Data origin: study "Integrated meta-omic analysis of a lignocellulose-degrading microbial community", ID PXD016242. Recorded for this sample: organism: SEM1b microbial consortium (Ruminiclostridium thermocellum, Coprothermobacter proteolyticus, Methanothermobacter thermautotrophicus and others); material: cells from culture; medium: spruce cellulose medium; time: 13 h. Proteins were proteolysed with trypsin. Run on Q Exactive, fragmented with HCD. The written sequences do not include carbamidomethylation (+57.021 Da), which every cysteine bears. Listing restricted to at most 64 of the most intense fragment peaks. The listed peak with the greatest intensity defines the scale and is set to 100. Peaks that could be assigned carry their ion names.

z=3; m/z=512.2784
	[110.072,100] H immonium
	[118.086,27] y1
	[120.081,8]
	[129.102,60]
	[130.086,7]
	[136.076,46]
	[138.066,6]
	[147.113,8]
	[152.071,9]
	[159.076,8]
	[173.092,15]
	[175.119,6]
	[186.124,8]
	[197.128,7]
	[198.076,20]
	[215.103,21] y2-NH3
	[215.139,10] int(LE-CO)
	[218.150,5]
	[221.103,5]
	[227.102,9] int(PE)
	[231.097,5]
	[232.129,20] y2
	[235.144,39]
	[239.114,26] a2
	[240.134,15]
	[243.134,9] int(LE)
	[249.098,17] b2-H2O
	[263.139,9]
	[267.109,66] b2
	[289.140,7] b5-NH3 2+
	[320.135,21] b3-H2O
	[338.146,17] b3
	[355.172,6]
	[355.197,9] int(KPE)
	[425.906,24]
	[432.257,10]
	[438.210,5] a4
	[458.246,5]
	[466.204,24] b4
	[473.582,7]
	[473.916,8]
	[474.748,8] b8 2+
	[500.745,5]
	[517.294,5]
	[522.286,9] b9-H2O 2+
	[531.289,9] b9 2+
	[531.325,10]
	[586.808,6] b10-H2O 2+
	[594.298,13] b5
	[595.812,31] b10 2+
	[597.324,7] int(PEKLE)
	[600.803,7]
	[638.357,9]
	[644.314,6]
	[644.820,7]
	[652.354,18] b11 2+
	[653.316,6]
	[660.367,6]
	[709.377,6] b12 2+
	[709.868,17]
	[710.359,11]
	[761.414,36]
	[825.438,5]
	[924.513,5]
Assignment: HEAQKPEKLEINV
P(correct): 0.99
Modifications: none
Elemental formula: C67H111N19O22
Theoretical neutral mass: 1533.8151 Da
Intensity explained: 51%
Protein match: Large ribosomal subunit protein uL13 (rplM, A3DGC5)
Neutral mass: 1533.813 Da
Order taken from the database: H1-E2, P6-K8